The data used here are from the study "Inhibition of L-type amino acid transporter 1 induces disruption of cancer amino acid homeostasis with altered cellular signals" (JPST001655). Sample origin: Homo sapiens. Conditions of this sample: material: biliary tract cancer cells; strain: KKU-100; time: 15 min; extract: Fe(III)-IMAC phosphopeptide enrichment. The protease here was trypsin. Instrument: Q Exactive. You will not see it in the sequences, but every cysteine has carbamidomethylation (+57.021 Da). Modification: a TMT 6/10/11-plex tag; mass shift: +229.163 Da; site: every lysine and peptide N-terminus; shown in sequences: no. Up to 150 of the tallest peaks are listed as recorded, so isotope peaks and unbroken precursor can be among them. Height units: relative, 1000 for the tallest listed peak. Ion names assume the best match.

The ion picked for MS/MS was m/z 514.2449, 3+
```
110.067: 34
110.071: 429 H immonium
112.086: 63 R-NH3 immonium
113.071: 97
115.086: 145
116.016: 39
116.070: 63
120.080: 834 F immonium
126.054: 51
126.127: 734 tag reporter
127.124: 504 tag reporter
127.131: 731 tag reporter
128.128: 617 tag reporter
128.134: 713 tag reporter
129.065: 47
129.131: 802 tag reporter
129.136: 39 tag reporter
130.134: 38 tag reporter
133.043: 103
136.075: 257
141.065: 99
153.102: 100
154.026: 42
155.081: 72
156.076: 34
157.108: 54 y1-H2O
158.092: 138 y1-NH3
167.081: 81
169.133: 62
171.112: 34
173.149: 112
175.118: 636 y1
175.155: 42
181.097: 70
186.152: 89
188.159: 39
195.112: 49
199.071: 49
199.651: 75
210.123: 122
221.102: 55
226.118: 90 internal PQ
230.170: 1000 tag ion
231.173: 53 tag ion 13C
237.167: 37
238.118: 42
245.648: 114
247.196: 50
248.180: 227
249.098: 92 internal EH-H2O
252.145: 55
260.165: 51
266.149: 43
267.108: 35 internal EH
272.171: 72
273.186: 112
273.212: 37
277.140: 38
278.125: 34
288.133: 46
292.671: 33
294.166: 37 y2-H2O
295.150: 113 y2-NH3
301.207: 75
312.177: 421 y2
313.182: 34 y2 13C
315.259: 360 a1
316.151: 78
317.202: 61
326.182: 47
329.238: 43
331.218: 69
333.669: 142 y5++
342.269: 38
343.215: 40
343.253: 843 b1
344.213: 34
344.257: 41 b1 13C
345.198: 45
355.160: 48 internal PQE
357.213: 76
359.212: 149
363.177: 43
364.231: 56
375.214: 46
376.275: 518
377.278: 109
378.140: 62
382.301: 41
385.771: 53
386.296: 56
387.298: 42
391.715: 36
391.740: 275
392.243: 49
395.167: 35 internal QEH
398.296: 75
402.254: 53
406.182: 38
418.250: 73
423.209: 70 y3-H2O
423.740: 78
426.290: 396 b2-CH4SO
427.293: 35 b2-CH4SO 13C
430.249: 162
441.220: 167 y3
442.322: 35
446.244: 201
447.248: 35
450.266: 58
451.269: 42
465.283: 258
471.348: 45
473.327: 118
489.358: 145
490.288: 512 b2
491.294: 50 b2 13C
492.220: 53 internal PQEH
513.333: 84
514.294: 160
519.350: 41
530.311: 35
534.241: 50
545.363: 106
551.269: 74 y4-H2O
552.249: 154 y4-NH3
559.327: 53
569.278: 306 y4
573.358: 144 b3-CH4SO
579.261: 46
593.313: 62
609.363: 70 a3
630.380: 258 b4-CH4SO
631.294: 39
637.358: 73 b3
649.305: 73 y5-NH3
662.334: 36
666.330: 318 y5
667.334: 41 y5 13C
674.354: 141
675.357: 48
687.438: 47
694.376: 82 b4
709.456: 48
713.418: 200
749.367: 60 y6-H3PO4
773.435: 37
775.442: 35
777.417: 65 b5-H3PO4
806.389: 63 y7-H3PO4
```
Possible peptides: {"IM[+15.9949]FGT[+79.9663]PQEHR": 0.99}
Monoisotopic mass: 1539.7108 Da; Bonds covered: 9 of 9; Taxon: Homo sapiens; Precursor neutral mass: 1539.713 Da